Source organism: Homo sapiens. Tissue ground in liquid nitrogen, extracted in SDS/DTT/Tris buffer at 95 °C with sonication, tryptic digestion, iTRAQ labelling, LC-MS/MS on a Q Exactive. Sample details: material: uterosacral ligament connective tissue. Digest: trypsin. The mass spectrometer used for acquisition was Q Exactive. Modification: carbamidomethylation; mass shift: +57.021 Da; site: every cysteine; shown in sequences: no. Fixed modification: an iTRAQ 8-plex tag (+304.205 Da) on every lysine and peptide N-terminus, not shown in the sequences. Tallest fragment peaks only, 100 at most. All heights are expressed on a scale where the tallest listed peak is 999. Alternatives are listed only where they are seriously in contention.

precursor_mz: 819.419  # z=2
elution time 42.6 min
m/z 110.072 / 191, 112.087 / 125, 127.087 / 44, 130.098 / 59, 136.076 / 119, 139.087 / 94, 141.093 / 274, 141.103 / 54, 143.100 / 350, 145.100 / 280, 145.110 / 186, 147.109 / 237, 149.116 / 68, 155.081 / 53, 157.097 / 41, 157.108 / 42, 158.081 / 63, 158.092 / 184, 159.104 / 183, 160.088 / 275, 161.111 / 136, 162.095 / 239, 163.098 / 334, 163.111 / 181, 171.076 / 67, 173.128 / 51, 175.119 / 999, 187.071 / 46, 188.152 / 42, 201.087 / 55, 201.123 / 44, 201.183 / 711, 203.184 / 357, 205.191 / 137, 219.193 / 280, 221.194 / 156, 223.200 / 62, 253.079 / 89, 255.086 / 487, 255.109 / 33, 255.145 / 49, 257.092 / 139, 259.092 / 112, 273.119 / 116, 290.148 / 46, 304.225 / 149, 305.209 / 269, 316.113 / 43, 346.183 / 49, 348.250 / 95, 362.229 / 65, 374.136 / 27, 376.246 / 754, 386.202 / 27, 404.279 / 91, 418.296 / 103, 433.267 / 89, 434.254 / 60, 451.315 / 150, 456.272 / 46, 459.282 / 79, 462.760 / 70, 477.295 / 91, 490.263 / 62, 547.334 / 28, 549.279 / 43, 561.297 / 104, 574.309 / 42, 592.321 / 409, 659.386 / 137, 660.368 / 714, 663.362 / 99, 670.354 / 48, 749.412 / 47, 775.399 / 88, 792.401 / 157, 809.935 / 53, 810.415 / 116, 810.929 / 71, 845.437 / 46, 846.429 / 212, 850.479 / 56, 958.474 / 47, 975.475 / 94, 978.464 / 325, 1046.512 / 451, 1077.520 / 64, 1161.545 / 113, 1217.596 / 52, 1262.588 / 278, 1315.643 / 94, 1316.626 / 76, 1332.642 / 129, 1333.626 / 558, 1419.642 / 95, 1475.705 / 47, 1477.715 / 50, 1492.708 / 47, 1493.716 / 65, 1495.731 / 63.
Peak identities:
y1 +R	175.119
y2 +N[Deamidated]	290.148
y4 +SL	490.263
y5 +A	561.297
y6 +V	660.368
y7 +D	775.399
y8 +A	846.429
y9 +E	975.475
y10 +A	1046.512
y11 +D	1161.545
y12 +T	1262.588
b1 +A	376.246
b2 +T	477.295
b3 +D	592.321
b4 +A	663.362
b5 +E	792.401
b7 +AD	978.464
b8 +V	1077.520
y1-H2O	157.108
y1-NH3	158.092
y2-NH3	273.119
y3-NH3	386.202
b2-H2O	459.282
b3-H2O	574.309
b6-H2O	845.437
b10-H2O	1217.596
a1	348.250
parent-H2O++	810.415
int. DAE	316.113
R-NH3 immonium	112.087
Peptide: ATDAEADVASLN[Deamidated]R (confident, 99%)
Formula: C60[13C]7H112N19[15N]O27; Share of listed intensity explained: 39%; Measured neutral mass: 1636.823 Da